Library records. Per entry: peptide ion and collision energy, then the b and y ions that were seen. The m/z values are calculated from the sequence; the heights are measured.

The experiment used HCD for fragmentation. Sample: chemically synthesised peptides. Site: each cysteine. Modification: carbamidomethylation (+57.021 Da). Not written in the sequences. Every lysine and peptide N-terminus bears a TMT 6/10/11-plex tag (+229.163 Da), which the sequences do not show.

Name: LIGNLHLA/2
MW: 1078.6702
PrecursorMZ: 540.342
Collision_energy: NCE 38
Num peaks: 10
203.1390 5 y2
340.1979 10 y3
343.2543 10 b1
439.2765 21 b6(2+)
456.3383 8 b2
495.8185 4 b7(2+)
513.3598 8 b3
627.4027 90 b4
740.4868 100 b5
877.5457 2 b6

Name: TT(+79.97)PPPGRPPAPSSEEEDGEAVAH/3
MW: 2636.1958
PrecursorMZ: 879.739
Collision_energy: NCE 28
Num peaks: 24
156.0768 32 y1
227.1139 23 y2
326.1823 4 y3
331.2179 2 b1
397.2194 3 y4
508.7600 3 b7(2+)
512.2319 46 b2
583.2834 7 y6
641.3314 5 b10(2+)
733.3737 1 b12(2+)
841.4111 12 b14(2+)
905.9324 2 b15(2+)
966.4401 3 y19(2+)
970.4536 4 b16(2+)
1014.9665 5 y20(2+)
1027.9672 6 b17(2+)
1056.4778 4 b18(2+)
1063.4929 100 y21(2+)
1120.9991 6 b19(2+)
1156.5177 11 b20(2+)
1206.0519 13 b21(2+)
1241.5704 12 b22(2+)
1356.5551 1 y13
1621.6976 1 y16

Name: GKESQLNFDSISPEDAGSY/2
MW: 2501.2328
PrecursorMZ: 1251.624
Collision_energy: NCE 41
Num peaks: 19
182.0812 13 y1
269.1132 11 y2
287.1917 5 b1
326.1347 3 y3
512.1987 3 y5
644.4496 17 b2
738.2941 6 y7
739.4062 100 b9(2+)
773.4922 20 b3
782.9222 27 b10(2+)
839.4642 1 b11(2+)
860.5242 10 b4
882.9803 2 b12(2+)
988.5828 26 b5
1101.6669 9 b6
1215.7097 13 b7
1362.7782 2 b8
1477.8051 10 b9
1564.8372 2 b10

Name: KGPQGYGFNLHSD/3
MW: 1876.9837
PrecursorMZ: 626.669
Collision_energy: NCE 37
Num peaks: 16
221.0768 3 y2
294.2177 2 b1(2+)
322.7284 4 b2(2+)
358.1357 15 y3
371.2548 1 b3(2+)
435.2841 9 b4(2+)
463.7948 11 b5(2+)
545.3265 14 b6(2+)
573.8372 40 b7(2+)
587.4281 4 b1
644.4496 2 b2
647.3714 34 b8(2+)
704.3929 100 b9(2+)
760.9349 12 b10(2+)
869.5609 1 b4
1146.6671 1 b7

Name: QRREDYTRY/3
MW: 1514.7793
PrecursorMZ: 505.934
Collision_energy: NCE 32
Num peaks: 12
182.0812 8 y1
335.7191 37 b3(2+)
338.1823 9 y2
358.2288 5 b1
400.2404 13 b4(2+)
439.2299 20 y3
457.7539 100 b5(2+)
501.7356 15 y7(2+)
589.8094 11 b7(2+)
602.2933 75 y4
717.3203 16 y5
846.3629 15 y6

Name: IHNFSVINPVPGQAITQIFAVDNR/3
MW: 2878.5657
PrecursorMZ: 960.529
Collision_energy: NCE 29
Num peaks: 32
175.1190 7 y1
289.1619 26 y2
297.6817 4 b3(2+)
343.2543 7 b1
371.2159 19 b4(2+)
404.1888 7 y3
414.7319 33 b5(2+)
464.2661 30 b6(2+)
480.3132 7 b2
503.2572 4 y4
520.8082 22 b7(2+)
574.2944 7 y5
577.8296 63 b8(2+)
594.3561 4 b3
626.3560 22 b9(2+)
675.8902 4 b10(2+)
721.3628 15 y6
741.4245 7 b4
765.4072 22 y14(2+)
828.4565 15 b5
834.4468 11 y7
927.5250 26 b6
962.5054 11 y8
1040.6090 22 b7
1063.5531 26 y9
1154.6520 37 b8
1176.6372 15 y10
1247.6743 11 y11
1251.7047 7 b9
1350.7732 33 b10
1529.8070 100 y14
1725.9282 4 y16

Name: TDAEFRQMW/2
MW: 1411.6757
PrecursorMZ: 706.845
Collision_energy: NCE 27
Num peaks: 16
205.0972 15 y1
331.2179 12 b1
336.1376 10 y2
446.2448 78 b2
475.2507 33 b6(2+)
517.2819 9 b3
539.2800 14 b7(2+)
604.8002 40 b8(2+)
620.2973 7 y4
646.3245 100 b4
767.3657 77 y5
793.3929 18 b5
896.4083 6 y6
949.4941 10 b6
967.4454 75 y7
1082.4724 18 y8

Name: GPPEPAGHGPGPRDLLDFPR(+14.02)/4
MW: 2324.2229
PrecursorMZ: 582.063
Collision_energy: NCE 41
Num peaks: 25
189.1346 24 y1
217.1315 2 y3(2+)
286.1874 11 y2
287.1917 100 b1
384.2444 43 b2
433.2558 56 y3
481.2972 2 b3
497.6003 3 y13(3+)
515.2694 2 b9(2+)
516.6074 1 y14(3+)
548.2827 5 y4
600.3302 1 y10(2+)
610.3398 61 b4
648.8566 8 y11(2+)
661.3668 2 y5
677.3673 17 y12(2+)
680.3535 1 y19(3+)
707.3926 2 b5
745.8968 2 y13(2+)
778.4297 5 b6
809.9261 5 y15(2+)
835.4511 9 b7
858.4525 5 y16(2+)
889.4778 3 y7
1183.6057 2 b11